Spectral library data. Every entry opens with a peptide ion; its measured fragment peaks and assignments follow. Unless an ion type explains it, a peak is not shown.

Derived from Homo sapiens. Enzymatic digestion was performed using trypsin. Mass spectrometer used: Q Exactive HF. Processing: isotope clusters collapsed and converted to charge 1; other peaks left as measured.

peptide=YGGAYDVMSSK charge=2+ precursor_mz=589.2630
147.113; 0.29 <y1> | 186.087; 0.11 <internal GGA> | 187.107; 0.15 <internal DV-CO> | 191.084; 0.05 <internal MS-CO>
193.097; 0.41 <a2> | 201.069; 0.03 <internal MS-H2O> | 203.121; 0.06 <internal VM-CO> | 207.113; 0.10 <internal AY-CO>
215.102; 0.13 <internal DV> | 216.134; 0.16 <y2-H2O> | 219.079; 0.07 <internal MS> | 221.092; 1.00 <b2>
231.115; 0.07 <internal VM> | 234.145; 0.46 <y2> | 235.106; 0.06 <internal AY> | 278.113; 0.98 <b3>
279.095; 0.40 <internal YD> | 292.129; 0.05 <internal GAY> | 303.165; 0.07 <y3-H2O> | 321.180; 0.83 <y3>
346.141; 0.08 <internal DVM> | 349.149; 0.10 <b4> | 378.166; 0.30 <internal YDV> | 407.156; 0.19 <internal GAYD>
434.207; 0.11 <y4-H2O> | 452.217; 0.93 <y4> | 509.207; 0.05 <internal YDVM> | 551.286; 0.49 <y5>
666.311; 0.48 <y6> | 829.376; 0.37 <y7> | 900.413; 0.08 <y8> | 957.434; 0.17 <y9>
1014.454; 0.45 <y10>
ID confidence: 99%

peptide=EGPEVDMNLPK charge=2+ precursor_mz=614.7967
147.112; 0.18 <y1> | 159.076; 0.03 <a2> | 169.060; 0.08 <b2-H2O> | 187.071; 0.03 <b2>
226.154; 0.16 <y2-H2O> | 244.164; 1.00 <y2> | 266.112; 0.21 <b3-H2O> | 284.124; 0.06 <b3>
326.169; 0.07 <internal PEV> | 357.248; 0.07 <y3> | 361.116; 0.27 <internal DMN> | 383.192; 0.03 <internal GPEV>
395.153; 0.19 <b4-H2O> | 413.165; 0.02 <b4> | 441.197; 0.06 <internal PEVD> | 460.181; 0.04 <internal VDMN>
471.290; 0.05 <y4> | 474.199; 0.06 <internal DMNL> | 494.221; 0.04 <b5-H2O> | 602.330; 0.14 <y5>
700.323; 0.03 <y6-NH3> | 717.354; 0.27 <y6> | 816.427; 0.20 <y7> | 927.453; 0.08 <y8-H2O>
945.474; 0.13 <y8>
ID confidence: 99%